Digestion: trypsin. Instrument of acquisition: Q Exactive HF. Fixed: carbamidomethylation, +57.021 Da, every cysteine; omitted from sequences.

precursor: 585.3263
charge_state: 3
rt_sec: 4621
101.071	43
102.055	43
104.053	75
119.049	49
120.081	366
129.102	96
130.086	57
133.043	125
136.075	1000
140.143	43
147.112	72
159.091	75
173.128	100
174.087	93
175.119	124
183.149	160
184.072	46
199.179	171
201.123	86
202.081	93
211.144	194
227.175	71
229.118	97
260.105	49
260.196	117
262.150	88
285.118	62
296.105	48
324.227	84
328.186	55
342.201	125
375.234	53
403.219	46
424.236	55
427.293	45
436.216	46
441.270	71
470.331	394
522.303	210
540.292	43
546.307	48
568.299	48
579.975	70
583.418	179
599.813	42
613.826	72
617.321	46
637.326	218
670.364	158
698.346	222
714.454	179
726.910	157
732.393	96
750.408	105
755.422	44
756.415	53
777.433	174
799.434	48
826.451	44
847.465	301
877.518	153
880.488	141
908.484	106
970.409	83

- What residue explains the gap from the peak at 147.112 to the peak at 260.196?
  The spacing of 113.084 matches leucine or isoleucine (L/I), whose residue mass is 113.084.

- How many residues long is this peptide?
  A total of 14 residues.

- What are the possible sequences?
  LLDLVCYYMLPIIK
Posterior probability: 0.99
Alternative assignments: none

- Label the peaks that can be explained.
  147.11 (y1) | 260.20 (y2) | 470.33 (y4) | 583.42 (y5) | 714.45 (y6) | 877.52 (y7) | 227.18 (b2) | 342.20 (b3) | 129.10 (y1-H2O) | 130.09 (y1-NH3) | 199.18 (a2) | 324.23 (int(LPI)) | 328.19 (int(DLV)) | 441.27 (int(LDLV)) | 104.05 (imm. M) | 133.04 (imm. C(cam)) | 136.08 (imm. Y)

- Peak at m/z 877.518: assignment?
  At m/z 877.518: y7, corresponding to the last 7 residues (YMLPIIK), charge 1+.

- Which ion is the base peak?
  The ion at m/z 136.075 is imm. Y, corresponding to the immonium ion of tyrosine.

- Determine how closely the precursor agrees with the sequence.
  The deviation from the calculated m/z of 585.3259 is +0.7 ppm.

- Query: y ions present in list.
  y1, y2, y4, y5, y6 and y7.